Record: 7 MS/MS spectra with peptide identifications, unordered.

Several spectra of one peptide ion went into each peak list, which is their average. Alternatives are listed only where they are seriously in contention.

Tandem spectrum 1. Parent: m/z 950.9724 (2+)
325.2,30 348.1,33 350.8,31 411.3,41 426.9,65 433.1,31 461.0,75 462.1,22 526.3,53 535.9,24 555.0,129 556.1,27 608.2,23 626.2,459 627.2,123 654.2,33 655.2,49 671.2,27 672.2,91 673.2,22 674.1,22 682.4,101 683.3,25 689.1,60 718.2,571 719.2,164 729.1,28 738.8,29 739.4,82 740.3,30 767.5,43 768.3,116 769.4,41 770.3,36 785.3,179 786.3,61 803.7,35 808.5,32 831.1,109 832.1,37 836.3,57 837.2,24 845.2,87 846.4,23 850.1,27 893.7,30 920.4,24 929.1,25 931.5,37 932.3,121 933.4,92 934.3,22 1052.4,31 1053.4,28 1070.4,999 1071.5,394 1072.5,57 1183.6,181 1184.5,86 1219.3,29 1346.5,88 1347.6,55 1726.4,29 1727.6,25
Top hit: Q[Gln->pyro-Glu]ALMQYLPQYGVDHVR, 99%
Calculated mass: 1899.9302 Da | Bond coverage: 8 of 15
Peak annotations:
- y3, 411.3
- b4, 426.9
- y4, 526.3
- y9 2+, 535.9
- b5, 555.0
- b5 iso1, 556.1
- y5-NH3, 608.2
- y6, 682.4
- y6 iso1, 683.3
- b6, 718.2
- b6 iso1, 719.2
- b7, 831.1
- b7 iso1, 832.1
- y7, 845.2
- y9-H2O, 1052.4
- y9, 1070.4
- y9 iso1, 1071.5
- y10, 1183.6
- y10 iso1, 1184.5
- b10, 1219.3
- y11, 1346.5

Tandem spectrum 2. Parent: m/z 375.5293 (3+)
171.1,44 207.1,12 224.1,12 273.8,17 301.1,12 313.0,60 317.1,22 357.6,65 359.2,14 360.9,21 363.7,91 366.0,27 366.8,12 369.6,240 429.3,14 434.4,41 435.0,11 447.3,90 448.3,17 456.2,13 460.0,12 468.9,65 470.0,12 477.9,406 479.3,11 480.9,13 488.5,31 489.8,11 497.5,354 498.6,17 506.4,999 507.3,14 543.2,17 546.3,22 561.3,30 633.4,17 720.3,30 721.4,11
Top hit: LGSFSSVYHK, 99%
Calculated mass: 1123.5662 Da | Bond coverage: 7 of 9
Peak annotations:
- b2, 171.1
- y5 2+, 317.1
- y6 2+, 360.9
- precursor-H2O 3+, 369.6
- y7 2+, 434.4
- y3, 447.3
- y3 iso1, 448.3
- y8-H2O 2+, 468.9
- y8 2+, 477.9
- y9-H2O 2+, 497.5
- y9 2+, 506.4
- y4, 546.3
- b6-H2O, 561.3
- y6, 720.3
- y6 iso1, 721.4

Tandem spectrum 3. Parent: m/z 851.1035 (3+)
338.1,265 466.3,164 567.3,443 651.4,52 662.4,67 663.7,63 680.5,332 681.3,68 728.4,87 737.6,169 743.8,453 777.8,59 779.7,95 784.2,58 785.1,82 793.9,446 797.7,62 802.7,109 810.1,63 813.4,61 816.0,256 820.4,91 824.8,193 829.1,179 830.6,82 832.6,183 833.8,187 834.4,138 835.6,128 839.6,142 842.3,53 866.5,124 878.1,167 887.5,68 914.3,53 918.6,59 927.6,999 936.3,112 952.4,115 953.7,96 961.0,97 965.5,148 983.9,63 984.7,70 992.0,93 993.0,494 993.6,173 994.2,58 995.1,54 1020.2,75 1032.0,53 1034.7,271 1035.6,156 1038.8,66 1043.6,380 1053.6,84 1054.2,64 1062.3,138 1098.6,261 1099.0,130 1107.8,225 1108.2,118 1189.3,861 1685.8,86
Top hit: IPLIDVDGETGSEM[Oxidation]IVSVLTQYR, 90%
Calculated mass: 2550.2887 Da | Bond coverage: 13 of 22
Peak annotations:
- y2, 338.1
- y3, 466.3
- y4, 567.3
- b6, 651.4
- y5-H2O, 662.4
- b13 2+, 663.7
- y5, 680.5
- b14-H2O 2+, 728.4
- b14 2+, 737.6
- y6, 779.7
- b15-H2O 2+, 785.1
- b15 2+, 793.9
- b16-H2O 2+, 834.4
- y7, 866.5
- b17-H2O 2+, 878.1
- b18-H2O 2+, 927.6
- b18 2+, 936.3
- b9, 952.4
- y8, 965.5
- b19-H2O 2+, 983.9
- b19 2+, 993.0
- b20-H2O 2+, 1034.7
- b20 2+, 1043.6
- b10, 1053.6
- b21-H2O 2+, 1098.6
- b21 2+, 1107.8
- b22 2+, 1189.3
- b16, 1685.8

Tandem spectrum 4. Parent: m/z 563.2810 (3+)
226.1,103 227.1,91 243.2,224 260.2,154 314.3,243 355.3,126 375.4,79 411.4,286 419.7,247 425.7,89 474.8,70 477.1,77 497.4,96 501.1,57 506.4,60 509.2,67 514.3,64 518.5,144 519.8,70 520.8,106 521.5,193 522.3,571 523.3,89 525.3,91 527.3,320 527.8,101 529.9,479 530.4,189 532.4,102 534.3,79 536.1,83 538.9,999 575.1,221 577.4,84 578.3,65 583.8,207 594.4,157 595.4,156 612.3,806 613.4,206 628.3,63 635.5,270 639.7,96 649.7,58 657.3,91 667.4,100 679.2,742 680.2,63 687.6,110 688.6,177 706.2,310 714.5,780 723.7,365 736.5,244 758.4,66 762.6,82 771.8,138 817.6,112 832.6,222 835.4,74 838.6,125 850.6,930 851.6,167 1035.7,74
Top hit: NQAPSNPENTIFDIK, 99%
Calculated mass: 1686.8213 Da | Bond coverage: 12 of 14
Peak annotations:
- b2, 243.2
- y2, 260.2
- b3, 314.3
- b7 2+, 355.3
- y3, 375.4
- b8 2+, 419.7
- y7 2+, 425.7
- b9 2+, 477.1
- b10-H2O 2+, 518.5
- y4, 522.3
- y4 iso1, 523.3
- b10 2+, 527.3
- y9-H2O 2+, 529.9
- y9 2+, 538.9
- b11-H2O 2+, 575.1
- b11 2+, 583.8
- b6-H2O, 594.4
- b6, 612.3
- b6 iso1, 613.4
- y5, 635.5
- y11 2+, 639.7
- b13-H2O 2+, 706.2
- y13-H2O 2+ or b13 2+, 714.5
- y13 2+, 723.7
- y6, 736.5
- b14-H2O 2+, 762.6
- b14 2+, 771.8
- y7-H2O, 832.6
- b8, 838.6
- y7, 850.6
- y7 iso1, 851.6

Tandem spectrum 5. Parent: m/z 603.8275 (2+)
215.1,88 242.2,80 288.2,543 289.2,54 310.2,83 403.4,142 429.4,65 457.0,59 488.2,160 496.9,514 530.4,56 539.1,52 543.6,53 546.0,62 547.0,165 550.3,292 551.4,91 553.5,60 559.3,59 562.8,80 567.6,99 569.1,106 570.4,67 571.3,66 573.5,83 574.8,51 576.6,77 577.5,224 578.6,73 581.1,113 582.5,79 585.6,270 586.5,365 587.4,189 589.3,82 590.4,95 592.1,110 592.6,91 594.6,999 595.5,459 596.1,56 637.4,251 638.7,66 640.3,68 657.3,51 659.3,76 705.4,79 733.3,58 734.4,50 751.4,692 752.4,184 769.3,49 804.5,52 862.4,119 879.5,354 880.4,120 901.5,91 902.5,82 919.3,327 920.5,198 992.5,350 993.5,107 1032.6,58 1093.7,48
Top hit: LTLQNSFDLR, 99%
Calculated mass: 1205.6404 Da | Bond coverage: 9 of 9
Peak annotations:
- b2, 215.1
- y2, 288.2
- b3-H2O, 310.2
- y3, 403.4
- y8 2+, 496.9
- y4, 550.3
- y4 iso1, 551.4
- b5, 570.4
- precursor-H2O 2+, 594.6
- y5, 637.4
- b6-NH3, 640.3
- b6, 657.3
- y6-H2O, 733.3
- y6, 751.4
- y6 iso1, 752.4
- b7, 804.5
- y7-NH3, 862.4
- y7, 879.5
- y7 iso1, 880.4
- b8-H2O, 901.5
- y8, 992.5
- y8 iso1, 993.5
- b9, 1032.6
- y9, 1093.7

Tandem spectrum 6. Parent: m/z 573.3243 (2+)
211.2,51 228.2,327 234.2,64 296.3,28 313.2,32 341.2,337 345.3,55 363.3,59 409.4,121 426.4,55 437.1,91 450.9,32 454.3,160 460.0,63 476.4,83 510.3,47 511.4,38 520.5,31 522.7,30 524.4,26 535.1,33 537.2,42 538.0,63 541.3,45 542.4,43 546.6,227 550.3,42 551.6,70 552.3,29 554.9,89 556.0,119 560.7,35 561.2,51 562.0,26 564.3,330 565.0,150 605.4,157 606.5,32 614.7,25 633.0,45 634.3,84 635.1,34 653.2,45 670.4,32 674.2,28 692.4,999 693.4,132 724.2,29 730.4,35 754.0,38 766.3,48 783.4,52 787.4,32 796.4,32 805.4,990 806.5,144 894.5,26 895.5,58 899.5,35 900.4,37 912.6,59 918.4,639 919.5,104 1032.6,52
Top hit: LNILSELESK, 99%
Calculated mass: 1144.6340 Da | Bond coverage: 8 of 9
Peak annotations:
- b2-NH3, 211.2
- b2, 228.2
- y2, 234.2
- a3, 313.2
- b3, 341.2
- y3-H2O, 345.3
- y3, 363.3
- a4, 426.4
- b4-NH3, 437.1
- b4, 454.3
- y4, 476.4
- b5-NH3, 524.4
- b5, 541.3
- precursor-H2O 2+, 564.3
- y5, 605.4
- y5 iso1, 606.5
- b6, 670.4
- y6, 692.4
- y6 iso1, 693.4
- b7, 783.4
- y7-H2O, 787.4
- y7, 805.4
- y7 iso1, 806.5
- b8-H2O, 894.5
- b8-NH3, 895.5
- b8, 912.6
- y8, 918.4
- y8 iso1, 919.5
- y9, 1032.6

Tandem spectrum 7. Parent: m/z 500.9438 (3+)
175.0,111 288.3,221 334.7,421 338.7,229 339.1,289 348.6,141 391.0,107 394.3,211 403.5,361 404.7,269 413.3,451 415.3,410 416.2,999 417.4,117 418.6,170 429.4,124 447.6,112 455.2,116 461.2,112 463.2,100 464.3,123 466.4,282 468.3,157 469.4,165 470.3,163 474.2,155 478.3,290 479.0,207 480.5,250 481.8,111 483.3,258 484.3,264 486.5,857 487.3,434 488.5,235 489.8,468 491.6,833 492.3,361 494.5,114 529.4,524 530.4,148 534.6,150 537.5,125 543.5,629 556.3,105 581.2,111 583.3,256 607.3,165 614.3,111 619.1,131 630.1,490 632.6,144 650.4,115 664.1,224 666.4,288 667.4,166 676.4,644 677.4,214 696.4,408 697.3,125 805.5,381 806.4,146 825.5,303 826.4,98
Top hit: KNNEPIEFIQLR, 99%
Calculated mass: 1499.8096 Da | Bond coverage: 8 of 11
Peak annotations:
- y2, 288.3
- y6 2+, 403.5
- b7 2+, 413.3
- y3, 416.2
- y3 iso1, 417.4
- b4-H2O, 468.3
- y4, 529.4
- y4 iso1, 530.4
- b9 2+, 543.5
- b5, 583.3
- b10 2+, 607.3
- y10 2+, 630.1
- b11 2+, 664.1
- y5, 676.4
- y5 iso1, 677.4
- b6, 696.4
- b6 iso1, 697.3
- y6, 805.5
- y6 iso1, 806.4
- b7, 825.5
- b7 iso1, 826.4

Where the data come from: Species sampled: Schizosaccharomyces pombe. The peptide ions were fragmented by CID. The fragment scans are low resolution (about ±0.5 m/z).